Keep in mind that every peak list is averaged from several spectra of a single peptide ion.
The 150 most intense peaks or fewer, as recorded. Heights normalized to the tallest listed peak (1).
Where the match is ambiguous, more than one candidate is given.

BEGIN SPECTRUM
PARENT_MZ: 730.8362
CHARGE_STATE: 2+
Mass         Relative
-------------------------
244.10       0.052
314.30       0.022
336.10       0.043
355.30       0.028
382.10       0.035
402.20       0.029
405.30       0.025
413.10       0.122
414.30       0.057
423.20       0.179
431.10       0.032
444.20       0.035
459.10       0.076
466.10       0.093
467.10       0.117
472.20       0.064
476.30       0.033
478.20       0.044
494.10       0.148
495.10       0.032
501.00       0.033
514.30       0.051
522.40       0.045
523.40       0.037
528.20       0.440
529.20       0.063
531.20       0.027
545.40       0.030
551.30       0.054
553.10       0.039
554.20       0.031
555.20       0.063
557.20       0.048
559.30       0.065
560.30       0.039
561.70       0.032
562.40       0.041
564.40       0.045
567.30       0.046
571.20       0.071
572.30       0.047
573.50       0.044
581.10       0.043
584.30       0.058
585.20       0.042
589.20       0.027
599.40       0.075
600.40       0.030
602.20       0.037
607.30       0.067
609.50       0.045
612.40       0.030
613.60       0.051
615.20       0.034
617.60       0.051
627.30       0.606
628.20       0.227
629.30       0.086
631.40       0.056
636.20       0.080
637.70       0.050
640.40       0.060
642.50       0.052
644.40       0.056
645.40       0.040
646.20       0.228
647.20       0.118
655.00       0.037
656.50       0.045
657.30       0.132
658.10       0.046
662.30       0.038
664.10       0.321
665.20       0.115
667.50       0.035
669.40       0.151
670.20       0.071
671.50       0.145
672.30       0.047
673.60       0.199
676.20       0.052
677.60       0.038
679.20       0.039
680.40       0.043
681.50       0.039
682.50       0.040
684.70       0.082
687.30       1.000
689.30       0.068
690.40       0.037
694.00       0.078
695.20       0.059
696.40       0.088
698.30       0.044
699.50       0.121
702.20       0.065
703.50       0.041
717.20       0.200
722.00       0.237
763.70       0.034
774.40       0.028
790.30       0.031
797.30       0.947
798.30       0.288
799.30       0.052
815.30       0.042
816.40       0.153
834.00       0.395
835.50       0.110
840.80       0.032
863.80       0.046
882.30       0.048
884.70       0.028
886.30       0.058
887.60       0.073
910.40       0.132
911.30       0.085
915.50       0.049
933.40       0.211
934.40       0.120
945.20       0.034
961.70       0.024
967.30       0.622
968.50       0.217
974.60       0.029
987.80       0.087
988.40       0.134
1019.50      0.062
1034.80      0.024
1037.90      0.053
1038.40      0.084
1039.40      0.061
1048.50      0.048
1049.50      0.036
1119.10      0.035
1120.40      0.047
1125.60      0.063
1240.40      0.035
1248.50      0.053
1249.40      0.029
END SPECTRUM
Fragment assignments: 413.10 [y4+] | 528.20 [y5+] | 627.30 [y6+] | 797.30 [y8+] | 910.40 [y9+] | 967.30 [y10+] | 1038.40 [y11+] | 336.10 [b3+] | 423.20 [b4+] | 494.10 [b5+] | 664.10 [b7+] | 933.40 [b10+] | 1048.50 [b11+] | 1248.50 [b13+] | 646.20 [b7-H2O+] | 717.20 [b8-H2O+] | 816.40 [b9-H2O+] | 466.10 [a5+] | 636.20 [a7+] | 722.00 [p-H2O++] | 495.10 [b5+ M+1] | 529.20 [y5+ M+1] | 628.20 [y6+ M+1] | 647.20 [b7-H2O+ M+1] | 665.20 [b7+ M+1] | 798.30 [y8+ M+1] | 911.30 [y9+ M+1] | 934.40 [b10+ M+1] | 1039.40 [y11+ M+1] | 1049.50 [b11+ M+1] | 1249.40 [b13+ M+1]
Peptide: GYDSAGLAVVDAEGH
Estimated confidence: confident
Elemental formula: C62H93N17O24
Intensity explained: 46%
Cleavages seen: 9 of 14

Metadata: Sample from Escherichia coli. The fragmentation method was CID. Fragment tolerance: 0.5 m/z.